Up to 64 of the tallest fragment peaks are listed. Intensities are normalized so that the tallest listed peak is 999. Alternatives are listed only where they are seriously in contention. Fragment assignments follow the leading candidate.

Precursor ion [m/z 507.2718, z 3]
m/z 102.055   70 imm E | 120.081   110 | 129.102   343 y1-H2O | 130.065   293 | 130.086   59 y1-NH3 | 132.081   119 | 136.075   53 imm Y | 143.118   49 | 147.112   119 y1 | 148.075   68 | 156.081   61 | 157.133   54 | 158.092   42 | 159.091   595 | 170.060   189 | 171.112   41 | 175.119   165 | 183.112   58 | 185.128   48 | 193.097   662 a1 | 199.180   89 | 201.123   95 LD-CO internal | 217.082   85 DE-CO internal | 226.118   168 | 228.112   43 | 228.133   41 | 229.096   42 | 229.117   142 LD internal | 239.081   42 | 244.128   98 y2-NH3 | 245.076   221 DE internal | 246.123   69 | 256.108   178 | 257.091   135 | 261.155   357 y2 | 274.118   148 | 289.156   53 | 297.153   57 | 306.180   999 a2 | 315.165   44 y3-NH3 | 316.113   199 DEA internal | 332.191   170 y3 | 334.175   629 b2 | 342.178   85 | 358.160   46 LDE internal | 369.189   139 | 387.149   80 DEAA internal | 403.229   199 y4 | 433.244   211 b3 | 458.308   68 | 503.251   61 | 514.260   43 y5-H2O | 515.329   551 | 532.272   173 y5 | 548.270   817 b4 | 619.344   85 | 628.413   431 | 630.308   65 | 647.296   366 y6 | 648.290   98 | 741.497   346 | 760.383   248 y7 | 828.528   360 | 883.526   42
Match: (cam)-YLVDVILDEAANK - 75%
Observed mass: 1518.794 Da

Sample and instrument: Cleavage enzyme: trypsin. The fragmentation method was HCD, and the measurements were made on Q Exactive HF.